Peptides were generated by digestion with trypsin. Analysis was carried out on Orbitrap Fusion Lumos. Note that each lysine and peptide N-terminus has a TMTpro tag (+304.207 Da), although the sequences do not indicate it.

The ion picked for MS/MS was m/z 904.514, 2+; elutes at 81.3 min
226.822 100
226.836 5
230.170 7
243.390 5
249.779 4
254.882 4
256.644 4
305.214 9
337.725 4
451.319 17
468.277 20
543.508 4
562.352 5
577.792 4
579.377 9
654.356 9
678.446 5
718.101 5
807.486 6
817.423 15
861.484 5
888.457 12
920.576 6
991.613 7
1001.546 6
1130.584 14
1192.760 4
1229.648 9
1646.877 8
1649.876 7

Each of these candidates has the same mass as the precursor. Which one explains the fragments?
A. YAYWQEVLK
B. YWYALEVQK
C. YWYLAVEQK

Result: B, YWYALEVQK. b and y ions matched: 4 for A, 13 for B and 9 for C.

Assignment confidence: 99%
Peak labels: tag ion = 305.214, y1 = 451.319, b1 = 468.277, y2-NH3 = 562.352, y2 = 579.377, b2 = 654.356, y3 = 678.446, y4 = 807.486, b3 = 817.423, b4 = 888.457, y5 = 920.576, y6 = 991.613, b5 = 1001.546, b6 = 1130.584, b7 = 1229.648